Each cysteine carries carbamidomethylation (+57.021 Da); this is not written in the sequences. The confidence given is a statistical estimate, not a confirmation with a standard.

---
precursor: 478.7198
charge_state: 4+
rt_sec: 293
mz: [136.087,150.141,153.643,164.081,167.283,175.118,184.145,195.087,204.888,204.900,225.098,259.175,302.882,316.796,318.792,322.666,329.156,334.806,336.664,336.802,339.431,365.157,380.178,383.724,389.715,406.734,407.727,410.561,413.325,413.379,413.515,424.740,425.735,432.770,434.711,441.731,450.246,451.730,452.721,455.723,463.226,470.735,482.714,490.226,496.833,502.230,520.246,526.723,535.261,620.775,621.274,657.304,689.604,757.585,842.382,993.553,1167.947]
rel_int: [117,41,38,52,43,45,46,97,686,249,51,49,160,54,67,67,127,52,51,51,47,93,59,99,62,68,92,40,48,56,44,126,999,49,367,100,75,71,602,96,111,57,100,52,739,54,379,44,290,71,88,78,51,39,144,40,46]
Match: (+26.02)-HGSGLGHSSSHGQHGSGSGR
Confidence: medium, 70%
Precursor neutral mass: 1910.850 Da
Fragment ions:
136.09,a1+
164.08,b1+
175.12,y1+
329.16,y7++
336.66,b7++
365.16,b4+
380.18,b8++
463.23,y5+
490.23,y10++
502.23,y6-H2O+
520.25,y6+
535.26,b6+
620.78,y13++
621.27,y13++ iso1
657.30,y7+
842.38,y9+

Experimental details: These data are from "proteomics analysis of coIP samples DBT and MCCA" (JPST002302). The sample comes from Mus musculus. Experimental condition: treatment: anti-MCCA antibody pull-down. Digestion enzyme: trypsin. Acquisition details: instrument Q Exactive, fragmentation HCD.